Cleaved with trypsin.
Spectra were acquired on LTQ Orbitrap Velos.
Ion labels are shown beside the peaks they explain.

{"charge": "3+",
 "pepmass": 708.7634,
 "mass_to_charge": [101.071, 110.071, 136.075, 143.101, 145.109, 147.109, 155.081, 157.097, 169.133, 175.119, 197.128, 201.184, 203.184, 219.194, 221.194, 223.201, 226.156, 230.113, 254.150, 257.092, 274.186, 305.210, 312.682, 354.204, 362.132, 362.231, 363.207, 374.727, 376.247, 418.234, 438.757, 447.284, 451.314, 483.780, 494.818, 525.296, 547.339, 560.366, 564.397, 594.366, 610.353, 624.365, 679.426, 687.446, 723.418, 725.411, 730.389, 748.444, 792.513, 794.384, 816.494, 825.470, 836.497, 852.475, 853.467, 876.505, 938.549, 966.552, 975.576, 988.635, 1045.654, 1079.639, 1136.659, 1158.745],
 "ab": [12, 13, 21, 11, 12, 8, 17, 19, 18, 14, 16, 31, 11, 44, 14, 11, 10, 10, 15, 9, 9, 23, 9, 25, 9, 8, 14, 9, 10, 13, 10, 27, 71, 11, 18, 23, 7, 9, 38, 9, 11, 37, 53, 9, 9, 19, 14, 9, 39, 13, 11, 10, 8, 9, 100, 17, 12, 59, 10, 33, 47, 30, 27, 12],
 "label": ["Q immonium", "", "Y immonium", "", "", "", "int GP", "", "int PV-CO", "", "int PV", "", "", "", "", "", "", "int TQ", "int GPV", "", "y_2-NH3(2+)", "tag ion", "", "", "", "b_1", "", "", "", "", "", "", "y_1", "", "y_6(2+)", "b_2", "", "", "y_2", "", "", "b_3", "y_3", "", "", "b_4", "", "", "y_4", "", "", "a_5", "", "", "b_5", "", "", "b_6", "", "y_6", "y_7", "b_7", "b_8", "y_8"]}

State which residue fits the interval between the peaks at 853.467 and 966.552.
Delta = 113.085; match: leucine or isoleucine (L/I) (residue mass 113.084).

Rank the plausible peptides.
{"(itraq8)-GYVTQIIGPVLDIK(itraq8)": "99%"}

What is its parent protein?
ATP synthase subunit beta, chloroplastic (atpB, A0T0D2), residues 9 to 22.

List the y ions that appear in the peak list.
y1, y2, y3, y4, y6, y7 and y8.

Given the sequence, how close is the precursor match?
The calculated value is m/z 708.7678, and the resulting error is -6.2 ppm.